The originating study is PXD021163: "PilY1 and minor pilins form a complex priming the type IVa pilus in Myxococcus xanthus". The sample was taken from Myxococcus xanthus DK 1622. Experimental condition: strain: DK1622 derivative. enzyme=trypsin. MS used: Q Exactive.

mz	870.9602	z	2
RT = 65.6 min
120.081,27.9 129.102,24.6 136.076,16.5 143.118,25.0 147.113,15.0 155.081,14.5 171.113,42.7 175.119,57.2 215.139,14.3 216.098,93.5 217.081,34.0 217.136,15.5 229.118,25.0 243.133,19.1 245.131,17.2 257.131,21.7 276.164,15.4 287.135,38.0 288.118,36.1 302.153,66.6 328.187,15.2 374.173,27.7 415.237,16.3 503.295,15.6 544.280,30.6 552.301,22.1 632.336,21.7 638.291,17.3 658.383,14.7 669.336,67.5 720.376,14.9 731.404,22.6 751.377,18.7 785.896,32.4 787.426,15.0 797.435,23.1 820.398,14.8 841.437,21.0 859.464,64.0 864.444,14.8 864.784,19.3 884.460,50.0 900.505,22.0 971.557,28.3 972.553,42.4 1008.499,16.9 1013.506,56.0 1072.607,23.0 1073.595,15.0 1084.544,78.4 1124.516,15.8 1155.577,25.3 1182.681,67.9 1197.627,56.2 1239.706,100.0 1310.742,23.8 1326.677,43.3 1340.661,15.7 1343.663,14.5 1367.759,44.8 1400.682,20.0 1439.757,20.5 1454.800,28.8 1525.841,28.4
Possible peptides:
1) SQASGAGPLIQVENITR 0.90
Modified residues: none; Elemental formula: C73H125N23O26; Precursor error: -6.2 ppm; Share of listed intensity explained: 36%; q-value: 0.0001; Protein match: ABC transporter, ATP-binding protein (MXAN_4174, Q1D4S4); Residues: 2-18; Order taken from the database: S1-Q2, P8-L9, N14-I15
Ions assigned:
175.119  y_1
216.098  b_2
276.164  y_2
287.135  b_3
503.295  y_4
632.336  y_5
638.291  b_8-H2O
731.404  y_6
751.377  b_9-H2O
859.464  y_7
972.553  y_8
1182.681  y_10
1239.706  y_11
1310.742  y_12
1367.759  y_13
1454.800  y_14
1525.841  y_15
Further peaks fit a co-eluting peptide: AVMLELAESKPSFYR/2 at m/z 870.95, with b_2 171.113, b_3 302.153, b_4 415.237, b_5 544.280, y_5 669.336, y_6 797.435, y_7 884.460, y_8 1013.506, y_9 1084.544, y_10 1197.627, y_11 1326.677, y_12 1439.757